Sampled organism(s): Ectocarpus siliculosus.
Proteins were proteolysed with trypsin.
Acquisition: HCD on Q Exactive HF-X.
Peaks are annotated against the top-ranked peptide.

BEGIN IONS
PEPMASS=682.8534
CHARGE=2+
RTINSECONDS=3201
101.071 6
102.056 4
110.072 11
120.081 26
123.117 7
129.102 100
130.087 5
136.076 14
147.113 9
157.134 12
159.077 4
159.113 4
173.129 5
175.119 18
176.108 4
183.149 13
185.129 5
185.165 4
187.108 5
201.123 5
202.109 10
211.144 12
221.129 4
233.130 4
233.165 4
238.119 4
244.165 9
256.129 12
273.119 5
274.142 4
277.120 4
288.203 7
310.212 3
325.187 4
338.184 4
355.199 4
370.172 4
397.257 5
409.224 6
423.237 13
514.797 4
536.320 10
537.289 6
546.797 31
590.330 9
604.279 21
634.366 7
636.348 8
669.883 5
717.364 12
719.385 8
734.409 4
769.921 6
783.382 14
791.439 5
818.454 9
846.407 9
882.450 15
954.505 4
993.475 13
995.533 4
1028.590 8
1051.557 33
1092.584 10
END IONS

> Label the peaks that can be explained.
101.071 immonium Q; 136.076 immonium Y; 159.077 b2; 175.119 y1; 273.119 b3; 310.212 internal PLV; 325.187 internal NPL; 338.184 y2; 370.172 b4; 409.224 y3; 514.797 y9-64^2; 546.797 y9^2; 636.348 y5; 719.385 y6-64; 783.382 y6; 818.454 y7-64; 882.450 y7; 995.533 y8; 1028.590 y9-64; 1092.584 y9

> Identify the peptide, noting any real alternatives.
ASNPLVM[Oxidation]VQAYR (confidence 0.99)

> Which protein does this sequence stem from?
4-hydroxy-3-methylbut-2-en-1-yl diphosphate synthase (ferredoxin), chloroplastic (HDS, D7FRY5), residues 228 to 239.

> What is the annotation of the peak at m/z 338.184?
The signal at m/z 338.184 corresponds to y2, namely the last 2 residues (YR), charge 1+.

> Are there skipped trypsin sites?
Count: 0.